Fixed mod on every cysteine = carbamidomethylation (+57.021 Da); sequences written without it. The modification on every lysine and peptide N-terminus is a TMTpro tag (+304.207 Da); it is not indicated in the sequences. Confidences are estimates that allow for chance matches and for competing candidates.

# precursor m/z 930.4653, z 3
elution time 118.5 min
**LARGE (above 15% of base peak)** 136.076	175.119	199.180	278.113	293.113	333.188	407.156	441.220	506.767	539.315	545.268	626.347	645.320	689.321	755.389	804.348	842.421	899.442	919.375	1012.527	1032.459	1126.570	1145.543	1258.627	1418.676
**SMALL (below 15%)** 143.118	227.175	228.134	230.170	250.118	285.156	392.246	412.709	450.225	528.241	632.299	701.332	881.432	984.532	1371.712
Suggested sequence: SFSESGINYEIIIIDDGSPDGTR - 99%
Modified residues: only the fixed ones; Molecular formula: C115[13C]7H190N28[15N]2O44; Theoretical neutral mass: 2788.3728 Da; Matched intensity: 88%; Backbone bonds with an ion: 19 of 22; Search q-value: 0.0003; Protein: Dolichol-phosphate mannosyltransferase subunit 1 (DPM1, O60762); Organism: Homo sapiens; Residues whose order the peaks leave open: Y9-E10, P19-D20, G21-T22
Fragment matches:
imm(Y) 136.08
y1+ 175.12
int(II-CO) 199.18
int(II) 227.18
int(IN) 228.13
int(NY-CO) 250.12
int(NY) 278.11
int(GIN) 285.16
int(YE) 293.11
y3+ 333.19
b1+ 392.25
int(NYE) 407.16
y5-NH3+ 528.24
b2+ 539.32
y5+ 545.27
b3+ 626.35
y6+ 632.30
y7+ 689.32
b4+ 755.39
y8+ 804.35
b5+ 842.42
b6-H2O+ 881.43
b6+ 899.44
y9+ 919.38
a7+ 984.53
b7+ 1012.53
y10+ 1032.46
b8+ 1126.57
y11+ 1145.54
y12+ 1258.63
y13+ 1371.71
b10+ 1418.68

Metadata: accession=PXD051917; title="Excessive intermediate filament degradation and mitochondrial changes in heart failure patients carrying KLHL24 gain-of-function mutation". The biological material was derived from Homo sapiens. Proteins were cut into peptides with trypsin. Measured on Orbitrap Exploris 480 (HCD).